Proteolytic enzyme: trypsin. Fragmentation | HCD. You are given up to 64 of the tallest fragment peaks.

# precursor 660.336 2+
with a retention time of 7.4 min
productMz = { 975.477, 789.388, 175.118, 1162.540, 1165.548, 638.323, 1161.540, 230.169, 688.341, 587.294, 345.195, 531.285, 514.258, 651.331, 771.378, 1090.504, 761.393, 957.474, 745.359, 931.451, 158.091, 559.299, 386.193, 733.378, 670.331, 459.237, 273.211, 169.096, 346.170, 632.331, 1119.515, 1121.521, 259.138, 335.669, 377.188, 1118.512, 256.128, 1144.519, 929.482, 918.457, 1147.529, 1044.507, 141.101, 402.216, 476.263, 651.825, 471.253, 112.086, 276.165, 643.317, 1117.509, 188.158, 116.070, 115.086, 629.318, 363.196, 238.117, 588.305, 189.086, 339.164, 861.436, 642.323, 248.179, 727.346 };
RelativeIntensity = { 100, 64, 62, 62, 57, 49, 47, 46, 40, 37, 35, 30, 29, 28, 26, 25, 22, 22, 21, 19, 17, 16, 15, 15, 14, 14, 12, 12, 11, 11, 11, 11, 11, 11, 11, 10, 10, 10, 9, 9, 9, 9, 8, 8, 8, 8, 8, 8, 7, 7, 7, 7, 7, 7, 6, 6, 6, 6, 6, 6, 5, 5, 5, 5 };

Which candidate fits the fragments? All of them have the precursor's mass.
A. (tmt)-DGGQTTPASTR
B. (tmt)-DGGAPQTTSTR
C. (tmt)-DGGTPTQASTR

Answer: A ((tmt)-DGGQTTPASTR).

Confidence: confident
Marked peaks: immonium R-NH3 at 112.086; int PA-CO at 141.101; y1-NH3 at 158.091; int PA at 169.096; y1 at 175.118; int ST at 189.086; whole tag at 230.169; int PAS-H2O at 238.117; int PAS at 256.128; y2-NH3 at 259.138; y2 at 276.165; b1 at 345.195; y3-NH3 at 346.170; y3 at 363.196; b2 at 402.216; b3 at 459.237; y5-NH3 at 514.258; y5 at 531.285; a4 at 559.299; b4 at 587.294; y6 at 632.331; p-H2O^2 at 651.331; p-NH3^2 at 651.825; b5-H2O at 670.331; b5 at 688.341; y7 at 733.378; a6 at 761.393; b6-H2O at 771.378; b6 at 789.388; y8 at 861.436; y9 at 918.457; a8 at 929.482; b8 at 957.474; y10 at 975.477; b9 at 1044.507